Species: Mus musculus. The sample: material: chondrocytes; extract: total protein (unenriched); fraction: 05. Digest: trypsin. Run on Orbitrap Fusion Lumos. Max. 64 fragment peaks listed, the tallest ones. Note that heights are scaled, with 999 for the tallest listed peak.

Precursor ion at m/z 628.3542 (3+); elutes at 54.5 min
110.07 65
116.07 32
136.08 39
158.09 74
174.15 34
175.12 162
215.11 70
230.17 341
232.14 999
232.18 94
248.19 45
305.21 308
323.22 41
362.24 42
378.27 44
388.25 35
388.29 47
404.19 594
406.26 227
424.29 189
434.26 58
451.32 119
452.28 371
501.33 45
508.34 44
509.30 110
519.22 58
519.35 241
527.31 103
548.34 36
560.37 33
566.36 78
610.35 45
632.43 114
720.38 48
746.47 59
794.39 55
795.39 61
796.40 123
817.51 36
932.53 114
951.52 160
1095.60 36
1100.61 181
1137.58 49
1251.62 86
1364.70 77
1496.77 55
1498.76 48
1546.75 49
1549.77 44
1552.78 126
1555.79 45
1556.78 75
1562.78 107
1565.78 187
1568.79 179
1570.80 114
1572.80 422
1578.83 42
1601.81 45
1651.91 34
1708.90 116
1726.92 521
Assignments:
158.09  y1-NH3
175.12  y1
215.11  y2-NH3
232.14  y2
305.21  intact tag
378.27  a1
404.19  y4
406.26  b1
501.33  b2-H2O
519.22  y5
519.35  b2
632.43  b3
720.38  internal DK[+304.2071]DG
746.47  b4
817.51  b5
932.53  b6
951.52  y6
1137.58  y8
1251.62  y9
1364.70  y10
1651.91  b10
Likeliest peptide: [+304.2071]-TIINADK[+304.2071]DGDGR
Confidence in the match: 99%
Runners-up: n/a
Modified residues: a TMTpro tag on the N-terminus and a TMTpro tag on K7
Chemical formula: C67[13C]14H137N19[15N]4O27
Mass error: +0.1 ppm
Protein match: Calcineurin subunit B type 1 (Ppp3r1, Q63810)
Observed mass: 1882.041 Da
Order taken from the database: G9-D10